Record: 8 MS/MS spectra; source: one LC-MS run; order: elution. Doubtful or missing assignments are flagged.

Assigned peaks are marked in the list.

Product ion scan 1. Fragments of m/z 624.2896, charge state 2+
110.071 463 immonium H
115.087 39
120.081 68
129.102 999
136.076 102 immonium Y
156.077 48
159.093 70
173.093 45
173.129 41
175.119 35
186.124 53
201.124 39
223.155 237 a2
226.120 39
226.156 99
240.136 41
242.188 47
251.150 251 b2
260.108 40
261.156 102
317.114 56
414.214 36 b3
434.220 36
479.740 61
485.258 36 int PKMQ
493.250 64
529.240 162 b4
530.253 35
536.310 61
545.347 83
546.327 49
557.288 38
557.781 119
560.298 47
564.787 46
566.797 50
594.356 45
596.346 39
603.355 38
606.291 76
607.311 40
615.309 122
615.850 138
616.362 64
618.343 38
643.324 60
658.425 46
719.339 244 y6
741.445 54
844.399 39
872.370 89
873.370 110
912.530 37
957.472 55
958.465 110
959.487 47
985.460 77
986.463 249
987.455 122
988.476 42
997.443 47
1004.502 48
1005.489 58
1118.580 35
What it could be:
- HLYDPKMQTD (0.55)

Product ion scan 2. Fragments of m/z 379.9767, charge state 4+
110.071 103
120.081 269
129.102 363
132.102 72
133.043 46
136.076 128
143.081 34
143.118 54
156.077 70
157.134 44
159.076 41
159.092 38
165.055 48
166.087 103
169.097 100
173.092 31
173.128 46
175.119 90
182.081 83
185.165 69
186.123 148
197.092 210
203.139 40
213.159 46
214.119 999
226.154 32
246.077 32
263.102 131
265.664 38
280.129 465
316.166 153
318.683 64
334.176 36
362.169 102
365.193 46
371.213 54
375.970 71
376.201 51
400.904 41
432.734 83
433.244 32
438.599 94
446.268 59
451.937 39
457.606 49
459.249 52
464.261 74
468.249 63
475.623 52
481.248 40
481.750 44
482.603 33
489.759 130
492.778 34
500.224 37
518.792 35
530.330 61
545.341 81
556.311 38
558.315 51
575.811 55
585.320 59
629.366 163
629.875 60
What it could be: unknown

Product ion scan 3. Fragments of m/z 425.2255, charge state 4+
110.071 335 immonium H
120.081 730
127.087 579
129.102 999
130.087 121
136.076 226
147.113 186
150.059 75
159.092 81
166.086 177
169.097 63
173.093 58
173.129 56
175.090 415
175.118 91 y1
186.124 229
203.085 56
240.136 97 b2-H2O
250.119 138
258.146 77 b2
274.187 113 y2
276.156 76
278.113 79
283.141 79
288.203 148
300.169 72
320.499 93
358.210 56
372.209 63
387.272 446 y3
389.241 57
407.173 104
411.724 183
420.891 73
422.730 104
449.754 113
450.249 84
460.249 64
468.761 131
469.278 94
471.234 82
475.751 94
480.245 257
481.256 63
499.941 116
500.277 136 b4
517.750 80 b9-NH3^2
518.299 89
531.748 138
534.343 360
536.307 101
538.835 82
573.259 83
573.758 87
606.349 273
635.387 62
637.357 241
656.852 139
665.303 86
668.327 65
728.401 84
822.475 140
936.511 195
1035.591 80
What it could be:
- KEIETHQGQEMLVR (0.20)
- KGAFFQFREPESVR (0.20)

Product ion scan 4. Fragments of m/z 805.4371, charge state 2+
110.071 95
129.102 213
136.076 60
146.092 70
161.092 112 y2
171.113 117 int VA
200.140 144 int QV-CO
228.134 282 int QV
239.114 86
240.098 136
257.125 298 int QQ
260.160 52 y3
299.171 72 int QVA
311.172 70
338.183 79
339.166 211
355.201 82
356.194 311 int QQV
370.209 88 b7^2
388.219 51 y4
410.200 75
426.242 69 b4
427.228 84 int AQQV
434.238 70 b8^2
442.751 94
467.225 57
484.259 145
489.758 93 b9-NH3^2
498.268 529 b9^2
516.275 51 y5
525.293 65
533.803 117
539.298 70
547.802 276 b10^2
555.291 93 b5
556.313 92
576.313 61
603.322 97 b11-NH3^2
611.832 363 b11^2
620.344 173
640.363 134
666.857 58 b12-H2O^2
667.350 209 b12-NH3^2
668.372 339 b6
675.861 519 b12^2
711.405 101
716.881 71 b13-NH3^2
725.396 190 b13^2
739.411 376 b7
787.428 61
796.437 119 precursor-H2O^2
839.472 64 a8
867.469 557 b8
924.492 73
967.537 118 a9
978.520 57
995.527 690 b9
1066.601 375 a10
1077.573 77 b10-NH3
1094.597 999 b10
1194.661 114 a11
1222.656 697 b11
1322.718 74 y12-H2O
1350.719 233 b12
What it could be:
- APTRELAQQVQQVAA (0.99)
Modified residues: none; Elemental formula: C68H116N22O23; Monoisotopic mass: 1608.8584 Da; Bond coverage: 10 of 14; Source protein: Probable ATP-dependent RNA helicase DDX5 (DDX5, P17844); Order not shown by the fragments: A1-R4

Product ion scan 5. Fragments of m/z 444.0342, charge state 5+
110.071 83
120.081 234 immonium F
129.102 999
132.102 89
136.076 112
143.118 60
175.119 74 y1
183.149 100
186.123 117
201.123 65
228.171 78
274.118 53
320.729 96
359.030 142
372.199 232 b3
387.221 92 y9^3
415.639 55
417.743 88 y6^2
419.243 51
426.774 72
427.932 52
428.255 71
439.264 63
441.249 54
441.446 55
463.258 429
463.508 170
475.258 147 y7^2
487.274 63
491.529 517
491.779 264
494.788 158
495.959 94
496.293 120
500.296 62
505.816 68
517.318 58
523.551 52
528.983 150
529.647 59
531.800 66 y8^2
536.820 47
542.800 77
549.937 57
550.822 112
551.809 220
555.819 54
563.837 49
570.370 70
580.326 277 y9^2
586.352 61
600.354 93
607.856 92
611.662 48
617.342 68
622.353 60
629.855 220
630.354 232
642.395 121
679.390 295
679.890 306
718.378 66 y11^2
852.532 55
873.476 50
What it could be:
- SRQPPSQFEPLDMKLMRR (0.90)
Modified residues: none; Elemental formula: C95H158N30O27S2; Monoisotopic mass: 2215.1354 Da; Bond coverage: 7 of 17; Source protein: DNA replication licensing factor MCM7 (MCM7, P33993); Order not shown by the fragments: S1-Q3, P4-Q7, F8-E9, M13-R17

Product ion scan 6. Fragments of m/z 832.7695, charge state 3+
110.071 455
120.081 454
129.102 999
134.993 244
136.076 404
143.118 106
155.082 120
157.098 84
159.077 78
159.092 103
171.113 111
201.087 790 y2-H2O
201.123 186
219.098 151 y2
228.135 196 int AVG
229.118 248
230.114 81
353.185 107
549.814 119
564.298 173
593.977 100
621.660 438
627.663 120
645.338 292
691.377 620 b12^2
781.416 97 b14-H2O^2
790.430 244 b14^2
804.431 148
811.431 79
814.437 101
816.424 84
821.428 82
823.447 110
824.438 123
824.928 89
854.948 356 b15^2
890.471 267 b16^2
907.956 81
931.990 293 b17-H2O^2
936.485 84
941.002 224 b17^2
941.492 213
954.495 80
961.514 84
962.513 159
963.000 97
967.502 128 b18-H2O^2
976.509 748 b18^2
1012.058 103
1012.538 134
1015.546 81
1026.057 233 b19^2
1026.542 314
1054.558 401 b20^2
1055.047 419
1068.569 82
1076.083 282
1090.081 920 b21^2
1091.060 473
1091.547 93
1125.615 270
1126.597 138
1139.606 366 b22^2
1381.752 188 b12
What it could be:
- EELRRLAPITSDPTEATAVGAVEA (0.90)
Modified residues: none; Elemental formula: C106H178N30O39; Monoisotopic mass: 2495.2867 Da; Bond coverage: 10 of 23; Source protein: Pyruvate kinase PKM (PKM, P14618); Order not shown by the fragments: E1-D12, P13-T14, E23-A24

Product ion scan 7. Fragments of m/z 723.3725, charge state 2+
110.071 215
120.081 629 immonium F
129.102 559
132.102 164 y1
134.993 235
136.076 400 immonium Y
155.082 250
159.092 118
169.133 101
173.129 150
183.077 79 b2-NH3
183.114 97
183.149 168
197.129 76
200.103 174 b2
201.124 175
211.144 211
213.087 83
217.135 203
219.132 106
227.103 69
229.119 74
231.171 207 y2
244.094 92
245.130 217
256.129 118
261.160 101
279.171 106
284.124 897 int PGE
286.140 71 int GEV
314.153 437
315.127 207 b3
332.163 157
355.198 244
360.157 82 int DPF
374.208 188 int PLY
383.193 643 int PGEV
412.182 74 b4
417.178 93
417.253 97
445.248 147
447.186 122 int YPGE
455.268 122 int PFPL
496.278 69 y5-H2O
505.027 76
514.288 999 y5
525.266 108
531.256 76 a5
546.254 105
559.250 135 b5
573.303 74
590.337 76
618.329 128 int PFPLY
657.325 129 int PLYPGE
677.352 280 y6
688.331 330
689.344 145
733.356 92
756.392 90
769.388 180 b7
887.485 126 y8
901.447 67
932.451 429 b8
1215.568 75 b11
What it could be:
- AQDPFPLYPGEVL (0.98)
Modified residues: none; Elemental formula: C69H100N14O20; Monoisotopic mass: 1444.7238 Da; Bond coverage: 8 of 12; Source protein: Major vault protein (MVP, Q14764); Order not shown by the fragments: A1-Q2, P6-L7, P9-E11

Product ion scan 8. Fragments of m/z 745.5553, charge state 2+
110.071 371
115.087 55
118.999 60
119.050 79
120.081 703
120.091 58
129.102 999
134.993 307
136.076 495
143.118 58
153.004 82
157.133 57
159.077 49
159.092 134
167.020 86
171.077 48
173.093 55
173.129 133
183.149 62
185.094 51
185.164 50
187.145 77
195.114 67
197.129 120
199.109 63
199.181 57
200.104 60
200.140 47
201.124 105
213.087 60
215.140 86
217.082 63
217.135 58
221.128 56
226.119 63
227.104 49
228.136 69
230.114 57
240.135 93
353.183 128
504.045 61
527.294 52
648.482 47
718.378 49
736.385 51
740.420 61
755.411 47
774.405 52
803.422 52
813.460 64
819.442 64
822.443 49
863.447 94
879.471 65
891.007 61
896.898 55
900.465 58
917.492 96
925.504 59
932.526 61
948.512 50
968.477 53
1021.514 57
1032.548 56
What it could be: no reliable match

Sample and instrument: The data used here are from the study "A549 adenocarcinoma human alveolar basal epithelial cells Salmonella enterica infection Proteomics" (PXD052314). The study's record names Escherichia coli and Homo sapiens. A549 cells infected with Salmonella enterica; MAPP proteasome-peptide isolation, proteasome pull-down and whole-cell extract; trypsin digestion for shotgun; label-free LC-MS/MS on Orbitrap Exploris 480. Conditions of this sample: strain: A549; material: cells. Data were acquired on peptides that had not been treated with a protease. Spectra were acquired by HCD fragmentation; the instrument was Orbitrap Exploris 480.